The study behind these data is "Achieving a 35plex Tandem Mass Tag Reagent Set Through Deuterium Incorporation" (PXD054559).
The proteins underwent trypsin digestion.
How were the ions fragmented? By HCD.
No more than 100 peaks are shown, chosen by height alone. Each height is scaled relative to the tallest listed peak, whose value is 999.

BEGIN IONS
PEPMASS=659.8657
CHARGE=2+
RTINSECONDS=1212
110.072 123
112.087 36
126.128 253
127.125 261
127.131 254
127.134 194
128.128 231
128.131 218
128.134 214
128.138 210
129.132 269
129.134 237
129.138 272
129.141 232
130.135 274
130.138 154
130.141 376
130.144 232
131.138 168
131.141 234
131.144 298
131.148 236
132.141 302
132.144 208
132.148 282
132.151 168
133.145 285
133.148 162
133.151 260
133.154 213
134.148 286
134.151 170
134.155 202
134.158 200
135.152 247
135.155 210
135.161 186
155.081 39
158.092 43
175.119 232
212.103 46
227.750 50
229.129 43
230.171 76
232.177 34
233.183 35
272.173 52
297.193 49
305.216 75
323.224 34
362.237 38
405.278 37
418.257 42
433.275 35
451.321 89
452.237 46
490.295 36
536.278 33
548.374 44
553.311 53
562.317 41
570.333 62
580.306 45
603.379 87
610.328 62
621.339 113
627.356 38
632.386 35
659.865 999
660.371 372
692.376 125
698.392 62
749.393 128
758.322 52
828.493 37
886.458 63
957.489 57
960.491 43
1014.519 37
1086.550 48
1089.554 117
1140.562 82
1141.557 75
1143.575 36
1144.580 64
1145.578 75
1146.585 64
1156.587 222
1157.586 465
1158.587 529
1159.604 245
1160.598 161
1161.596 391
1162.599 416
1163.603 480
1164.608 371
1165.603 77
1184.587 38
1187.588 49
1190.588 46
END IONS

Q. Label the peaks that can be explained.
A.
112.087 Imm-R-NH3
126.128 reporter
127.125 reporter
127.131 reporter
127.134 reporter
128.128 reporter
128.131 reporter
128.134 reporter
128.138 reporter
129.132 reporter
129.134 reporter
129.138 reporter
129.141 reporter
130.135 reporter
130.138 reporter
130.141 reporter
130.144 reporter
131.138 reporter
131.141 reporter
131.144 reporter
131.148 reporter
132.141 reporter
132.144 reporter
132.148 reporter
132.151 reporter
133.145 reporter
133.148 reporter
133.151 reporter
133.154 reporter
134.148 reporter
134.151 reporter
134.155 reporter
134.158 reporter
135.152 reporter
135.155 reporter
135.161 reporter
158.092 y(1)-NH3
175.119 y(1)
212.103 int. GPG
229.129 y(2)-NH3
305.216 tag ion
362.237 b(1)
405.278 a(2)
433.275 b(2)
490.295 b(3)
553.311 y(6)-NH3
570.333 y(6)
610.328 y(7)-NH3
621.339 b(4)
627.356 y(7)
659.865 p(2+)
660.371 p(2+) M+1
692.376 b(5)
698.392 y(8)
749.393 b(6)
886.458 y(10)
957.489 y(11)
960.491 b(9)

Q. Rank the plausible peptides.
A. [TMTpro]-GAGMAGPGGLAR
Assignment confidence: near certain, 99%

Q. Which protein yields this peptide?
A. ETS domain-containing protein Elk-1 (ELK1, P19419), residues 136 to 147.

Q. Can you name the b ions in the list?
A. b1, b2, b3, b4, b5, b6 and b9.

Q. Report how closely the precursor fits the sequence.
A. Theoretical m/z = 659.8647, thus error = +1.6 ppm.